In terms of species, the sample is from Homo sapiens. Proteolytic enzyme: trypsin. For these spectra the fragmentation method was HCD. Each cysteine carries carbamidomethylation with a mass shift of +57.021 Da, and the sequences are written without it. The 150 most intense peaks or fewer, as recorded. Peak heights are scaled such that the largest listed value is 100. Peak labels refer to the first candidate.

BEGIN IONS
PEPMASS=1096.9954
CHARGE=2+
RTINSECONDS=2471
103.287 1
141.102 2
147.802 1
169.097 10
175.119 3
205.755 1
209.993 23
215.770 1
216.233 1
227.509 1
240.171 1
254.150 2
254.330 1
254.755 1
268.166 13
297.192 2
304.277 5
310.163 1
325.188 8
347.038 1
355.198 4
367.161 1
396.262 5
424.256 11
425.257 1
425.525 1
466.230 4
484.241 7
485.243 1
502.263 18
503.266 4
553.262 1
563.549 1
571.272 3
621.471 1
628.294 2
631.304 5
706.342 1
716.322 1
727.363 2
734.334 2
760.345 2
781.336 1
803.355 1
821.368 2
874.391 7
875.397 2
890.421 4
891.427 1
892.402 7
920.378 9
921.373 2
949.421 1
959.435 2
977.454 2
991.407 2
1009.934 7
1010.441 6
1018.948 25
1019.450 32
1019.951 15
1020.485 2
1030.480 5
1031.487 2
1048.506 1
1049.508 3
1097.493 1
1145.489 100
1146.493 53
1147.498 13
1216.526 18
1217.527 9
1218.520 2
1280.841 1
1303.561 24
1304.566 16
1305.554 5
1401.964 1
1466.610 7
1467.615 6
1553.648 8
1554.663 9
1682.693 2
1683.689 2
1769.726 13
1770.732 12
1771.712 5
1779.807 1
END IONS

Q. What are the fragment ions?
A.
* 175.119 = y1 +R
* 502.263 = y4 +PTE
* 631.304 = y5 +E
* 760.345 = y6 +E
* 920.378 = y7 +C
* 991.407 = y8 +A
* 1145.489 = y10 +PG
* 1216.526 = y11 +A
* 1303.561 = y12 +S
* 1466.610 = y13 +Y
* 1553.648 = y14 +S
* 1682.693 = y15 +E
* 1769.726 = y16 +S
* 1018.948 = y19^2+ +PAV
* 254.150 = b3 +GVP
* 325.188 = b4 +A
* 424.256 = b5 +V
* 727.363 = b8 +SES
* 890.421 = b9 +Y
* 977.454 = b10 +S
* 1048.506 = b11 +A
* 1009.934 = y19-H2O^2+
* 959.435 = b10-H2O
* 1030.480 = b11-H2O
* 297.192 = a4
* 396.262 = a5
* 141.102 = internal PA-CO
* 169.097 = internal PA
* 268.166 = internal VPA
* 355.198 = internal PAVS
* 484.241 = internal PAVSE
* 571.272 = internal PAVSES
* 425.257 = b5 iso1
* 485.243 = internal PAVSE iso1
* 503.266 = y4 iso1
* 891.427 = b9 iso1
* 921.373 = y7 iso1
* 1010.441 = y19-H2O^2+ iso1
* 1019.450 = y19^2+ iso1
* 1019.951 = y19^2+ iso2
* 1031.487 = b11-H2O iso1
* 1146.493 = y10 iso1
* 1147.498 = y10 iso2
* 1217.527 = y11 iso1
* 1218.520 = y11 iso2
* 1304.566 = y12 iso1
* 1467.615 = y13 iso1
* 1554.663 = y14 iso1
* 1683.689 = y15 iso1
* 1770.732 = y16 iso1

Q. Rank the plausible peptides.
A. GVPAVSESYSAPGACEEPTER
ID confidence: 99%

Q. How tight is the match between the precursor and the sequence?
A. Computed m/z 1096.9919, giving +3.2 ppm error.

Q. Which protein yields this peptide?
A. F-box only protein 34 (FBXO34, Q9NWN3), residues 244 to 264.

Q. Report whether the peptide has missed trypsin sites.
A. None present.

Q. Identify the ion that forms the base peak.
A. m/z 1145.489, ion y10, the last 10 residues (PGACEEPTER), charge 1+.